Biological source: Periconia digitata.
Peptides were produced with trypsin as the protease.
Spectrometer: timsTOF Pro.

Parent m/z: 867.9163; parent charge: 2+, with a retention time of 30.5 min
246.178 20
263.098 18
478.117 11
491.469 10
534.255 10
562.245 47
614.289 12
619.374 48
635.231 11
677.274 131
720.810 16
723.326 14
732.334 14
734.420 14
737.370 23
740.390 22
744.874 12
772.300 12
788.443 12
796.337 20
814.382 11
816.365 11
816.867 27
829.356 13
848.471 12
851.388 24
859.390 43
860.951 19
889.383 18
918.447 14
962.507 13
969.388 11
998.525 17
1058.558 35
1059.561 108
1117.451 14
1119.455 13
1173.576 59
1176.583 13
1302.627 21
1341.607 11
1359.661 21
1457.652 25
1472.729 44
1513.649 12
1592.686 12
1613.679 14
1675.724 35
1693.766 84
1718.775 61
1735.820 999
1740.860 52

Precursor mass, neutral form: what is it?
It comes to 1733.818 Da, via (m/z − 1.00728) × 2.

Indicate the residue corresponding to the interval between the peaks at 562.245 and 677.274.
Delta = 115.029; match: aspartate (D) (residue mass 115.027).

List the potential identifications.
FDLGEDPNNNPYIVK [very high]

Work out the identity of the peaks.
246.18 = y2+; 263.10 = b2+; 534.26 = a5+; 562.25 = b5+; 619.37 = y5+; 677.27 = b6+; 859.39 = p-NH3++; 1058.56 = y9+; 1173.58 = y10+; 1302.63 = y11+; 1341.61 = y12-H2O+; 1359.66 = y12+; 1472.73 = y13+

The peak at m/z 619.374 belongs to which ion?
m/z 619.374 = y5+; the last 5 residues (PYIVK), charge 1+.

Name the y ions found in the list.
y2, y5, y9, y10, y11, y12 and y13.

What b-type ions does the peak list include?
b2, b5 and b6.

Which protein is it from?
DJ-1/PfpI domain-containing protein (PDIGIT_LOCUS9100, A0A9W4UJG5), residues 190 to 204.